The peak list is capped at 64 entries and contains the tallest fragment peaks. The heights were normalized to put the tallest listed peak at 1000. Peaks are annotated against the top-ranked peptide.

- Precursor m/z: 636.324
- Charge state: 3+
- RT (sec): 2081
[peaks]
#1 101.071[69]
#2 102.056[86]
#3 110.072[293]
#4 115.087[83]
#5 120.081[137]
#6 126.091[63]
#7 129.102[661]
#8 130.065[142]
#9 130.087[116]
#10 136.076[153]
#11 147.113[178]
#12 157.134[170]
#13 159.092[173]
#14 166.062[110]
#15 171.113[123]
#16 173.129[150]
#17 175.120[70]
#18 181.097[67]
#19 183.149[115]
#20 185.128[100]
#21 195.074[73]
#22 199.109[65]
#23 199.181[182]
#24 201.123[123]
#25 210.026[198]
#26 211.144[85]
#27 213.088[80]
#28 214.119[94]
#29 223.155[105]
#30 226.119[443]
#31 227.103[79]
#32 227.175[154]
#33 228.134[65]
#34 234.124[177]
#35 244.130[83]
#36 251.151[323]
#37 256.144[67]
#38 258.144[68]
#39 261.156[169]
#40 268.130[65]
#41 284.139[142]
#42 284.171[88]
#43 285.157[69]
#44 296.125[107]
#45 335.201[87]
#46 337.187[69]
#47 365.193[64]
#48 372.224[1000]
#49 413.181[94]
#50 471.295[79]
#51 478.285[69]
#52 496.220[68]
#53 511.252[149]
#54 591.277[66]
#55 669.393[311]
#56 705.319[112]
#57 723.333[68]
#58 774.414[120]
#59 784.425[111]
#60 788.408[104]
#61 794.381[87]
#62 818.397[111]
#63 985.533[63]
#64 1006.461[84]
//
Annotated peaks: [(147.113, "y1"), (372.224, "y3"), (471.295, "y4"), (669.393, "y6"), (335.201, "y6^2"), (784.425, "y7"), (171.113, "b1"), (285.157, "b2"), (511.252, "b4"), (794.381, "b6"), (129.102, "y1-H2O"), (130.087, "y1-NH3"), (258.144, "y2-NH3"), (268.130, "b2-NH3"), (591.277, "b5-NH3"), (1006.461, "b8-H2O"), (413.181, "internal EPW"), (101.071, "imm(Q)"), (102.056, "imm(E)"), (159.092, "imm(W)")]
Assignment: (ac)-KNPEPWETVDPTVPQK - 99%
PTMs: acetylation on the N-terminus; Theoretical neutral mass: 1905.9472 Da; Explained intensity: 40%; Protein: Normal mucosa of esophagus-specific gene 1 protein (NMES1, Q9C002); Location: 46-61; Species: Homo sapiens; Precursor neutral mass: 1905.950 Da; Order not fixed by the main ion series: P3-E4, P5-W6, E7-V9, P11-T12, P14-Q15

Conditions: The analysed material came from Homo sapiens. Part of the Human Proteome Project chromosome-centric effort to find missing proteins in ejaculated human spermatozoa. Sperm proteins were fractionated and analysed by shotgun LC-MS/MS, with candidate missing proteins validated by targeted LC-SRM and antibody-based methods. Experimental condition: material: ejaculated spermatozoa. Protease used: trypsin. Fragmentation by HCD.